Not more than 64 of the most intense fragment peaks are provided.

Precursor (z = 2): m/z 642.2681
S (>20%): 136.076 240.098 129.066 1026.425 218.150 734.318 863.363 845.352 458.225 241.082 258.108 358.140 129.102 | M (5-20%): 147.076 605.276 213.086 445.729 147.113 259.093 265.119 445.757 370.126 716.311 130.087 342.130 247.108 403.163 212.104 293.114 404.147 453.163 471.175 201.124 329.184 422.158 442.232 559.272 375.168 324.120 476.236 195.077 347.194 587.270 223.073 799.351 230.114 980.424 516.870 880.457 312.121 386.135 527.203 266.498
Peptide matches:
- EQYEEEQ[Deamidated]EAK 99%
Modified residues: deamidation on Q7
Formula: C53H78N12O25
Theoretical neutral mass: 1282.5201 Da
Observed mass: 1282.522 Da
Peak labels: imm. Y at 136.076; b2-H2O+ at 240.098; y8+ at 1026.425; y2+ at 218.150; y6+ at 734.318; y7+ at 863.363; y7-H2O+ at 845.352; y4-H2O+ at 458.225; b2-NH3+ at 241.082; b2+ at 258.108; y1-H2O+ at 129.102; y5+ at 605.276; y1+ at 147.113; int(EE) at 259.093; int(YE-CO) at 265.119; y6-H2O+ at 716.311; y1-NH3+ at 130.087; b3-H2O+ at 403.163; int(YE) at 293.114; b3-NH3+ at 404.147; y2-NH3+ at 201.124; y3-H2O+ at 329.184; int(YEE) at 422.158; y4+ at 476.236; y3+ at 347.194; y5-H2O+ at 587.270; a2+ at 230.114

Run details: Sample from Homo sapiens. Experimental condition: clinical group: histologically normal; time: adult; material: heart; extract: basic reversed-phase peptide fractionation; method: basic reversed-phase fractionation, LTQ Orbitrap Elite; fraction: 08. Enzymatic digestion was performed using trypsin. The experiment used HCD for fragmentation.